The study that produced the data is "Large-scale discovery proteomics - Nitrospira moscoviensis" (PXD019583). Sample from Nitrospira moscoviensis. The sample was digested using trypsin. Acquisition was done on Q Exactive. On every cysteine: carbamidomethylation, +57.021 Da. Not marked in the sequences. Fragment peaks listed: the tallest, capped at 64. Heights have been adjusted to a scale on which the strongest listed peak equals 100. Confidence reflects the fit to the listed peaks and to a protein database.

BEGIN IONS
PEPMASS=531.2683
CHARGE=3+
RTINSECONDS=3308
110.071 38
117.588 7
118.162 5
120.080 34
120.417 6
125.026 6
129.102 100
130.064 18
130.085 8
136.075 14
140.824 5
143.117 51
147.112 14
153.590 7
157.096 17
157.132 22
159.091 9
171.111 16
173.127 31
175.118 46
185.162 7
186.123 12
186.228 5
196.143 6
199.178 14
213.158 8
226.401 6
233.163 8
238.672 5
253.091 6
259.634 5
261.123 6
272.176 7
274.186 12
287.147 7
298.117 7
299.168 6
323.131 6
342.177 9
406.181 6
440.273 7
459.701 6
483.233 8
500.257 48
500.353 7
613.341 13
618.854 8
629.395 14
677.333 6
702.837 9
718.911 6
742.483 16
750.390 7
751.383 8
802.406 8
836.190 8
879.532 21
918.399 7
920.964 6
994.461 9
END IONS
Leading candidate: AVQWIEDHLPNNR
Certainty: very strong, 99%
Modified residues: none | Elemental formula: C70H106N22O21 | Calculated monoisotopic mass: 1590.7903 Da | Precursor mass error: -4.5 ppm | Bonds covered: 7 of 12 | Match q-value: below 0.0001 | From protein: Uncharacterized protein (NITMOv2_0687, A0A0K2G840) | Species: Nitrospira moscoviensis | Neutral mass: 1590.783 Da
Assigned peaks: {"imm H": 110.071, "a2": 143.117, "imm W": 159.091, "b2": 171.111, "y1": 175.118, "b3": 299.168, "y4-17": 483.233, "y4": 500.257, "y5": 613.341, "y11-17^2+": 702.837, "y6": 750.390, "y8": 994.461}